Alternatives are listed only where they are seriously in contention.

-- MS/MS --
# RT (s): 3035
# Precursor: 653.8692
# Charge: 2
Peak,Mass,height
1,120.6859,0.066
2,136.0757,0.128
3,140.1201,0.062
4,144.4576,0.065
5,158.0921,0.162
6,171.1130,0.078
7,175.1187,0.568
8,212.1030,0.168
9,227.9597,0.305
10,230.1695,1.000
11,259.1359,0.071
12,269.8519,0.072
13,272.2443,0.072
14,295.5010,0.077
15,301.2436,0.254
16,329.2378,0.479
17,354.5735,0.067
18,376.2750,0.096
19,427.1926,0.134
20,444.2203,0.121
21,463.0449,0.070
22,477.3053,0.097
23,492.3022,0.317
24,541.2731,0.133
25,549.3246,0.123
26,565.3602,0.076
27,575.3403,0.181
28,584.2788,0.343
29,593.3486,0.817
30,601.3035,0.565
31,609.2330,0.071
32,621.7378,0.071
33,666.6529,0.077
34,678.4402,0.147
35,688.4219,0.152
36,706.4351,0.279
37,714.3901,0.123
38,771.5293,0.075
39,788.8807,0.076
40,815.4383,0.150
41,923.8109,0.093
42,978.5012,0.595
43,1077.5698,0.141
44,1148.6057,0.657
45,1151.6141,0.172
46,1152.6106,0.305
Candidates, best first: {"(+229.16)-VYTIPGGSQR": "firm"}
Mods: a TMT 6/10/11-plex tag on the N-terminus | Calculated monoisotopic mass: 1305.7244 Da | Source protein: Fondue, isoform B (fon, Q9VIX7) | Protein's organism: Drosophila melanogaster | Observed mass: 1305.724 Da | Peptide ends: one end was not made by the enzyme
Marked peaks: Y immonium (136.0757); y1-NH3 (158.0921); y1 (175.1187); internal PGG (212.1030); tag ion (230.1695); a1 (301.2436); b1 (329.2378); internal PGGSQ (427.1926); b2 (492.3022); a3 (565.3602); b3-H2O (575.3403); y6-NH3 (584.2788); b3 (593.3486); y6 (601.3035); a4 (678.4402); b4-H2O (688.4219); b4 (706.4351); y7 (714.3901); y8 (815.4383); y9 (978.5012)

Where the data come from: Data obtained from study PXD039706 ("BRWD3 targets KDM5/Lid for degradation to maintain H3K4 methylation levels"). Sample from Drosophila melanogaster. The sample: material: embryos; time: 18-24 h after egg laying; extract: anti-HA immunoprecipitation; mixed conditions: BRWD3-HA IP and Oregon-R control IP, 3 replicates each. The protease here was trypsin. Precursors were fragmented using HCD; instrument: Orbitrap Fusion.